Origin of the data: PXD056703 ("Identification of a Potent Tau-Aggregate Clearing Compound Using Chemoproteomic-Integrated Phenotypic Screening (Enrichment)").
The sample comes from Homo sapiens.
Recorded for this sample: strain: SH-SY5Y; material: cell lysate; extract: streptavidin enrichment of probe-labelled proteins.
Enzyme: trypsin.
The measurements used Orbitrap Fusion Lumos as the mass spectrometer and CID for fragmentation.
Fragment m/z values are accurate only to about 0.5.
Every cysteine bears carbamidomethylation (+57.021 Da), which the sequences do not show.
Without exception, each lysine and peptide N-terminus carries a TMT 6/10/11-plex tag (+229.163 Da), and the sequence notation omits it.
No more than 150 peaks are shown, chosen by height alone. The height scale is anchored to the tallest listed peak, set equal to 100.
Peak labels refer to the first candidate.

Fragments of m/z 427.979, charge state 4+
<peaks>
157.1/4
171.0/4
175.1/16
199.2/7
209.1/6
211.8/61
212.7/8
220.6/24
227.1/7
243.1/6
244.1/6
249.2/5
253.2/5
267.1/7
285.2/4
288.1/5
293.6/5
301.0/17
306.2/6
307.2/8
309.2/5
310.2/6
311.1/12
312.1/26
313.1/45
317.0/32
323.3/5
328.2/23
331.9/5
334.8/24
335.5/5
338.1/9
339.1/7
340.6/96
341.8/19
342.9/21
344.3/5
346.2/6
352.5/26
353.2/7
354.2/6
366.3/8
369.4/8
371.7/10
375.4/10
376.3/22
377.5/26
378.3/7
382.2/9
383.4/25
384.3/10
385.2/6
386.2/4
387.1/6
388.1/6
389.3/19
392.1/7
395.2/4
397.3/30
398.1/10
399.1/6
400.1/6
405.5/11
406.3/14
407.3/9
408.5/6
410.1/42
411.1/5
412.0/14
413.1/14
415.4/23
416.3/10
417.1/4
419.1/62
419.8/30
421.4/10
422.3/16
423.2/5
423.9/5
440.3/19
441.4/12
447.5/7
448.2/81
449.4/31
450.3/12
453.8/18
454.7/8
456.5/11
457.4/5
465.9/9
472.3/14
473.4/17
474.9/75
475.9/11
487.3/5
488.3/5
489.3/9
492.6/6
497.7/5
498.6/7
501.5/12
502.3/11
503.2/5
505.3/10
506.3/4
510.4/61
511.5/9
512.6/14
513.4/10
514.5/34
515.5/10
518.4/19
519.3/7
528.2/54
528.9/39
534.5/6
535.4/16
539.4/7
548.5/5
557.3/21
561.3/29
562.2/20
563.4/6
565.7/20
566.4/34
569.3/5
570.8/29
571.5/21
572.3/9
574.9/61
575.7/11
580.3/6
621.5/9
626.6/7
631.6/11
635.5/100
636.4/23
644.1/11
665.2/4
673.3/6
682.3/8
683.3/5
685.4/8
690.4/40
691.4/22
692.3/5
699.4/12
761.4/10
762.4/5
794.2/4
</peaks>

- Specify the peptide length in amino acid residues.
  12 residues long.

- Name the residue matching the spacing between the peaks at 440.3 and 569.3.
  A residue mass of 129.0, that of glutamate (E), matches the observed gap of 129.0.

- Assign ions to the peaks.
  175.1 y1, 312.1 y2, 440.3 y3, 569.3 y4, 682.3 y5, 406.3 y6++, 474.9 y7++, 317.0 y7+++, 510.4 y8++, 340.6 y8+++, 574.9 y9++, 631.6 y10++, 448.2 b2, 561.3 b3, 690.4 b4, 761.4 b5, 514.5 b7++, 570.8 b8++, 635.5 b9++, 699.4 b10++, 449.4 b2 M+1, 691.4 b4 M+1, 762.4 b5 M+1

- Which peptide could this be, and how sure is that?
  AFLEAHELEQHR
Assignment confidence: 0.99
Other contenders: none in contention

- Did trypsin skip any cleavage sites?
  There are none.

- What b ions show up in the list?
  b2, b3, b4, b5, b7, b8, b9 and b10.

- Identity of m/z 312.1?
  That's y2 at m/z 312.1, in other words the last 2 residues (HR), charge 1+.

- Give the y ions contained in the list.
  y1, y2, y3, y4, y5, y6, y7, y8, y9 and y10.